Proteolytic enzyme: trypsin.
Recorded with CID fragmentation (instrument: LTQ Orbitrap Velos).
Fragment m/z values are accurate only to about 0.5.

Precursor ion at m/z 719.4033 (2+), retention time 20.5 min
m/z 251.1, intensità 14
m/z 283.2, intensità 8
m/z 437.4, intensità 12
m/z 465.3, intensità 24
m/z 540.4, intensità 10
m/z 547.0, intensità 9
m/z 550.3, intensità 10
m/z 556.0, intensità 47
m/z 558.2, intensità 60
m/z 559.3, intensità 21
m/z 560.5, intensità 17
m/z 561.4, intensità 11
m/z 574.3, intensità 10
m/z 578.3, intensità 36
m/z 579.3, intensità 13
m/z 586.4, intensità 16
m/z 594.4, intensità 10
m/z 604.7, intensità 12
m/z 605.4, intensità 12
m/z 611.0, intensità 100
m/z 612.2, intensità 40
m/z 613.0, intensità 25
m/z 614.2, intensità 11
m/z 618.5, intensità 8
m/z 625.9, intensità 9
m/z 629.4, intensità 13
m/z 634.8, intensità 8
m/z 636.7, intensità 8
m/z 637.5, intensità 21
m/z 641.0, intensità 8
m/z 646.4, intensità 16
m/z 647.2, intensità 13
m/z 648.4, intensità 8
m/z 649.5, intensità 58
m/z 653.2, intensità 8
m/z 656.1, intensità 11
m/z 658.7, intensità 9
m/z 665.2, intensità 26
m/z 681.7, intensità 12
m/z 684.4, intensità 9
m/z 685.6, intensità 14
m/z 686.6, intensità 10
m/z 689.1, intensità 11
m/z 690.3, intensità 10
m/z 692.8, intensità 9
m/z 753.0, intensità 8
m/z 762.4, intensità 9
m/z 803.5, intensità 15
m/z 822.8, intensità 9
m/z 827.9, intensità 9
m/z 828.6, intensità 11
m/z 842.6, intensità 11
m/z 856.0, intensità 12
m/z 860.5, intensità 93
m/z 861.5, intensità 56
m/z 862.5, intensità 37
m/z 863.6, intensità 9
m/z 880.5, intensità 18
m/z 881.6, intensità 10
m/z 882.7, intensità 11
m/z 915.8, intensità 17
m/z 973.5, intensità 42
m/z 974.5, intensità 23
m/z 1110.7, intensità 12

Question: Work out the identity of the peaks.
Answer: 437.4 -> a4, 465.3 -> b4, 540.4 -> y5-18, 550.3 -> a5, 556.0 -> y11^2, 558.2 -> y5, 559.3 -> y5 isotope, 578.3 -> b5, 579.3 -> b5 isotope, 629.4 -> y6, 803.5 -> y8, 860.5 -> y9, 861.5 -> y9 isotope, 880.5 -> b9, 881.6 -> b9 isotope, 973.5 -> y10, 974.5 -> y10 isotope, 1110.7 -> y11

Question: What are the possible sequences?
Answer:
1. TLLHLGSSAPGKEK - 0.99

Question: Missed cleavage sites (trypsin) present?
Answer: The count is 1, after K12.